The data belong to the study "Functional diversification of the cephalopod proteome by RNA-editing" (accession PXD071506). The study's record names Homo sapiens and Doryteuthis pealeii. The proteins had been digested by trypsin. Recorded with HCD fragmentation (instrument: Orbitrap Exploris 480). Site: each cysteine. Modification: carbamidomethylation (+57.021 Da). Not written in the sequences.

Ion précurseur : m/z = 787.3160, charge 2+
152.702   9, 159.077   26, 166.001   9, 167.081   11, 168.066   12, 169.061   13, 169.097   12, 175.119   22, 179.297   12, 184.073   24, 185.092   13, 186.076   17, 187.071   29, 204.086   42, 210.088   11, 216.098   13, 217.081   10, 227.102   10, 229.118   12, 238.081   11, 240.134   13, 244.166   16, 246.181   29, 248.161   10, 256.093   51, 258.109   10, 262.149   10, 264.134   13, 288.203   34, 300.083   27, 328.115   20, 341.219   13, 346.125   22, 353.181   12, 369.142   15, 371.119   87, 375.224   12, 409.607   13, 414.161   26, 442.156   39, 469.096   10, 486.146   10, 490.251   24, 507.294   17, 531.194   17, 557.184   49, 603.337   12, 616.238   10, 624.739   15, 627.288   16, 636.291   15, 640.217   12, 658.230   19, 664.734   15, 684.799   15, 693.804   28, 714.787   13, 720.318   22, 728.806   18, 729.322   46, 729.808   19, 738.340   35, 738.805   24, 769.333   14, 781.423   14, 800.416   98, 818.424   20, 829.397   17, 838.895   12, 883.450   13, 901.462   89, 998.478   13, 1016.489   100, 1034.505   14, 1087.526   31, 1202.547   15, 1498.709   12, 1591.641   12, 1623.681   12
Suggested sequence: ADS[Phospho]DADTGTGLDEVK
Reliability: 0.60
Could also be: ADSDADT[Phospho]GTGLDEVK [0.20]; ADSDADTGT[Phospho]GLDEVK [0.20]
Too few site-determining ions to place the modification firmly.
Protein: Neurofilament protein (NF220, Q25388)
Observed mass: 1572.617 Da
Labelled peaks, taking the likeliest candidate: 159.08 is a(2), 169.06 is b(2)-H2O, 187.07 is b(2), 216.10 is int. GTG, 217.08 is int. DT, 229.12 is int. LD, 246.18 is y(2), 256.09 is b(3)-H3PO4, 371.12 is b(4)-H3PO4, 375.22 is y(3), 442.16 is b(5)-H3PO4, 469.10 is b(4), 490.25 is y(4), 557.18 is b(6)-H3PO4, 603.34 is y(5), 658.23 is b(7)-H3PO4, 800.42 is y(8)-H2O, 818.42 is y(8), 901.46 is y(9)-H2O, 1016.49 is y(10)-H2O, 1034.51 is y(10), 1087.53 is y(11)-H2O, 1202.55 is y(12)-H2O